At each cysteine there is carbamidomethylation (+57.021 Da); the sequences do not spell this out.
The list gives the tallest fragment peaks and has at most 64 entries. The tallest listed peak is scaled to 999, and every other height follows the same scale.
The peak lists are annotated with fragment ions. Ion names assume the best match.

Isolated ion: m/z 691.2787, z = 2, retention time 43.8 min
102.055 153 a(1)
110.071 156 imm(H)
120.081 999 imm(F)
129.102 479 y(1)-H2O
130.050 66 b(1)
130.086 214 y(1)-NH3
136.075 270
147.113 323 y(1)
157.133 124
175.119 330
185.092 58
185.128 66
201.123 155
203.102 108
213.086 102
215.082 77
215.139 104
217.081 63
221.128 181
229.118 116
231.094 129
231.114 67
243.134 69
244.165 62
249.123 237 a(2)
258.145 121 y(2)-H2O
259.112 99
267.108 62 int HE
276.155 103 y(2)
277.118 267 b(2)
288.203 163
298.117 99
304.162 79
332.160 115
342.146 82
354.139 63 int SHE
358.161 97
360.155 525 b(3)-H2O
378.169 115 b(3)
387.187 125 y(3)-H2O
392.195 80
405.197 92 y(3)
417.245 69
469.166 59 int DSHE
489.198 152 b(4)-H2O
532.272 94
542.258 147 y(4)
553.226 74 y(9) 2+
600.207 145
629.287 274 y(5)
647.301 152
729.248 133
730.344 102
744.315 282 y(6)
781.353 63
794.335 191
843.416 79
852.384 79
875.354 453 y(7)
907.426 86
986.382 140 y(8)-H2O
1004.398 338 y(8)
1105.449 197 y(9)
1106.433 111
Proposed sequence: (+27.99)-TFTEMDSHEEK (0.90)
Modified residues: formylation on the N-terminus | Elemental formula: C57H84N14O24S | Monoisotopic mass: 1380.5504 Da | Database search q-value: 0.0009 | Source protein: Coatomer subunit delta (ARCN1, P48444) | Taxon: Homo sapiens | Observed mass: 1380.543 Da | Stretches of unproven order: none

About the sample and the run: The sample is from Homo sapiens. The sample: strain: VCaP; material: prostate cancer cell line. The protease here was trypsin. Data were collected with HCD fragmentation on Q Exactive Plus.